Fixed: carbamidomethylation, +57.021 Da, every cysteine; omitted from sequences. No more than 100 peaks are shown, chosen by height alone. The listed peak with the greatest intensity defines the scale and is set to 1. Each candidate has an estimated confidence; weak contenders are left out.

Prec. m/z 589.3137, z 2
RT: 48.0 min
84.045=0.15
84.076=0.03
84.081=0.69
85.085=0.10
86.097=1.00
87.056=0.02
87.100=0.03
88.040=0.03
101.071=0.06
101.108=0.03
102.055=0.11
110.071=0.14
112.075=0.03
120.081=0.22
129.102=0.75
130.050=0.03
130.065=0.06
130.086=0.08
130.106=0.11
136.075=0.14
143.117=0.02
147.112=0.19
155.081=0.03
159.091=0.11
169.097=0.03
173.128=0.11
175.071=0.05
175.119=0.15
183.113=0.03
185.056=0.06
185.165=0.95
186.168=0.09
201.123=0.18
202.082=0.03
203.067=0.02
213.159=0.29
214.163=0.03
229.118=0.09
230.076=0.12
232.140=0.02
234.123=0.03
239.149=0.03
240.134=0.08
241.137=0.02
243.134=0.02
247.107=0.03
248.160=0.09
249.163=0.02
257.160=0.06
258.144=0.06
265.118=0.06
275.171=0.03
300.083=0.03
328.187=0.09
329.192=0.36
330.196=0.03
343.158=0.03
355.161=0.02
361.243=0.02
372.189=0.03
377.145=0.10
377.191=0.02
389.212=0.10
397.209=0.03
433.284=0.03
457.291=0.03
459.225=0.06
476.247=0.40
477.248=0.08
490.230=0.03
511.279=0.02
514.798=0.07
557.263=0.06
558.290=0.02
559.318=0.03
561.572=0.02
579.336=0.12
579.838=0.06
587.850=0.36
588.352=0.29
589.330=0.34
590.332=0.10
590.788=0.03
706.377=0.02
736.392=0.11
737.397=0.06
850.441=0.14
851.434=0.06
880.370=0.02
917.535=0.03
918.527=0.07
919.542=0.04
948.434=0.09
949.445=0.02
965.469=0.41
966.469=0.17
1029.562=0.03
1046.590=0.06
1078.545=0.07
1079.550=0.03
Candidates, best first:
1. VLN[Deamidated]NFISNQK - 99%
Molecular formula: C52H84N14O17; Error: -0.9 ppm; Explained intensity: 65%; Bonds covered: 8 of 9; Observed mass: 1176.613 Da; Order not fixed by the main ion series: F5-I6
Ions assigned:
84.045,immonium Q-NH3
84.081,immonium K-NH3
85.085,immonium K-NH3 isotope
86.097,immonium L/I
87.056,immonium N
87.100,immonium L/I isotope
101.071,immonium Q
101.108,immonium K
120.081,immonium F
129.102,y1-H2O+
130.086,y1-NH3+
147.112,y1+
173.128,internal IS-CO
183.113,internal IS-H2O
185.165,a2+
186.168,a2+ isotope
201.123,internal IS
202.082,internal SN
213.159,b2+
214.163,b2+ isotope
229.118,internal LN[Deamidated]
230.076,internal N[Deamidated]N
257.160,y2-H2O+
258.144,y2-NH3+
275.171,y2+
328.187,b3+
343.158,internal LN[Deamidated]N
372.189,y3-NH3+
377.145,internal N[Deamidated]NF
389.212,y3+
459.225,y4-NH3+
476.247,y4+
477.248,y4+ isotope
490.230,internal LN[Deamidated]NF
736.392,y6+
737.397,y6+ isotope
850.441,y7+
948.434,y8-NH3+
949.445,y8-NH3+ isotope
965.469,y8+
966.469,y8+ isotope
1078.545,y9+
1079.550,y9+ isotope

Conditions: The material is from Homo sapiens. Sample conditions: method: label-free. The protease used was trypsin. Precursor fragmentation: HCD.